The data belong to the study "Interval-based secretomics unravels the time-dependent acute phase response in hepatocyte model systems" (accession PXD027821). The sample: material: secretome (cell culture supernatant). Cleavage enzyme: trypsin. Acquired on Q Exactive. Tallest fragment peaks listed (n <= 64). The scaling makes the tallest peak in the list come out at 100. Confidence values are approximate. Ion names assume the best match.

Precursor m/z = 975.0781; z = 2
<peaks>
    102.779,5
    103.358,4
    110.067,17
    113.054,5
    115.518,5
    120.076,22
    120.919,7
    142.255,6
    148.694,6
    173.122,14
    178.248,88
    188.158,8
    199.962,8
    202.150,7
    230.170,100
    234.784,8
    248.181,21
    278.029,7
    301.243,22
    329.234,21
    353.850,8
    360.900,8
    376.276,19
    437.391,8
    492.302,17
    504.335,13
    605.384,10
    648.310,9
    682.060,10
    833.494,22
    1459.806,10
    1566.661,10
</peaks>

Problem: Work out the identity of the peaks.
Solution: 376.276: y1, 504.335: y2, 329.234: b1, 492.302: b2, 605.384: b3, 833.494: b5, 301.243: a1, 230.170: cleaved tag

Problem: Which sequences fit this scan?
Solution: [+229.1629]-VYLLDVQGNITQK[+229.1629] - 0.99

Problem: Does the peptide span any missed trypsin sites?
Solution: None were missed.

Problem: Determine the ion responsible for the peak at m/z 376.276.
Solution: The ion y1 accounts for m/z 376.276: the last residue (K), charge 1+.